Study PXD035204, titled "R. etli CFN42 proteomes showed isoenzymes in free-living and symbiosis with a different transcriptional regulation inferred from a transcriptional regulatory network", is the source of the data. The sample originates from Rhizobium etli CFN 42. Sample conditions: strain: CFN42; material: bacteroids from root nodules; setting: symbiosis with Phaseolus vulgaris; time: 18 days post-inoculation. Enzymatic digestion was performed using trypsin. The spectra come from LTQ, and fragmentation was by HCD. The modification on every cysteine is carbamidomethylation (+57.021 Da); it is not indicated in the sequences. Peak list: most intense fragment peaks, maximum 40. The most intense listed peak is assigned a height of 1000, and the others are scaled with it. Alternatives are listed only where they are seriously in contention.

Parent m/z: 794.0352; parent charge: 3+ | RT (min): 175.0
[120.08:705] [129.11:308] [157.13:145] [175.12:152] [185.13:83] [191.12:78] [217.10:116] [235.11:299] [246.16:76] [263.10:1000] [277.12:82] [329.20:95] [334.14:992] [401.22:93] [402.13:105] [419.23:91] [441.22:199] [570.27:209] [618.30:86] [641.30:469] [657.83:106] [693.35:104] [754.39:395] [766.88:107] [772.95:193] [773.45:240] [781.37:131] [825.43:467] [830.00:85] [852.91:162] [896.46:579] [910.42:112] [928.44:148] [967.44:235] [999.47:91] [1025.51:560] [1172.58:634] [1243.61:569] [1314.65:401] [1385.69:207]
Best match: FDALNDGDFAAAFEAALAEHER (very strong, 99%)
Modifications: none
Mass error: +2.9 ppm
Cleavages seen: 18 of 21
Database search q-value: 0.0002
From protein: Peptidyl-dipeptidase Dcp protein (dcp, Q2K3C4)
Protein positions: 23-44
Protein's organism: Rhizobium etli
Residues whose order the peaks leave open: F1-D2, G7-D8, H20-E21
Peak identities:
[120.08:705](F immonium) [129.11:308](unassigned) [157.13:145](internal AL-CO) [175.12:152](y1) [185.13:83](internal AL) [191.12:78](unassigned) [217.10:116](unassigned) [235.11:299](a2) [246.16:76](unassigned) [263.10:1000](b2) [277.12:82](internal FE) [329.20:95](unassigned) [334.14:992](b3) [401.22:93](unassigned) [402.13:105](internal NDGD) [419.23:91](unassigned) [441.22:199](y3) [570.27:209](y4) [618.30:86](unassigned) [641.30:469](y5) [657.83:106](y12^2+) [693.35:104](y13^2+) [754.39:395](y6) [766.88:107](y14^2+) [772.95:193](unassigned) [773.45:240](unassigned) [781.37:131](unassigned) [825.43:467](y7) [830.00:85](unassigned) [852.91:162](y16^2+) [896.46:579](y8) [910.42:112](y17^2+) [928.44:148](unassigned) [967.44:235](y18^2+) [999.47:91](unassigned) [1025.51:560](y9) [1172.58:634](y10) [1243.61:569](y11) [1314.65:401](y12) [1385.69:207](y13)